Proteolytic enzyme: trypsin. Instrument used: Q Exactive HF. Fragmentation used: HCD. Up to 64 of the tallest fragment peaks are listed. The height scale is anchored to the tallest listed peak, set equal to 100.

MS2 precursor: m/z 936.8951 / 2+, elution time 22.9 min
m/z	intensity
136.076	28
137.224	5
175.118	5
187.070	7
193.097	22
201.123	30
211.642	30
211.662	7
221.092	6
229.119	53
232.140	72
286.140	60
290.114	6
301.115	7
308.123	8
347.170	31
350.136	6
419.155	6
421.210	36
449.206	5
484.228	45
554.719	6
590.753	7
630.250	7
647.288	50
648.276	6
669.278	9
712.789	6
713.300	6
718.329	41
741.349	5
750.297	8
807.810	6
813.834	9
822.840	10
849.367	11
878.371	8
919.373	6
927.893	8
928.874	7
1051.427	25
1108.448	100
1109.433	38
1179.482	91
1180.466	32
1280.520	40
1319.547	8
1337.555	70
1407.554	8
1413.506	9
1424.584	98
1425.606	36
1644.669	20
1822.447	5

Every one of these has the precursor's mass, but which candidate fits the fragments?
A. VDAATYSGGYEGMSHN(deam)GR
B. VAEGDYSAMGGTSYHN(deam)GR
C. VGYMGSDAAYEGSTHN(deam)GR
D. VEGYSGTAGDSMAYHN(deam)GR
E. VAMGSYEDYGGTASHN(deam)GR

Best fit: D

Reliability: confident, 99%
Fragment matches: {"175.118": "y1", "232.140": "y2", "347.170": "y3", "484.228": "y4", "647.288": "y5", "718.329": "y6", "849.367": "y7", "1051.427": "y9", "1108.448": "y10", "554.719": "y10^2", "1179.482": "y11", "1280.520": "y12", "1337.555": "y13", "669.278": "y13^2", "1424.584": "y14", "712.789": "y14^2", "1644.669": "y16", "822.840": "y16^2", "229.119": "b2", "286.140": "b3", "449.206": "b4", "1319.547": "y13-H2O", "1407.554": "y14-NH3", "813.834": "y16-H2O^2", "919.373": "b10-H2O", "201.123": "a2", "421.210": "a4", "927.893": "p-H2O^2", "187.070": "EG internal", "193.097": "GY-CO internal", "221.092": "GY internal", "290.114": "SMA internal", "308.123": "GYS internal", "350.136": "EGY internal", "136.076": "Imm-Y"}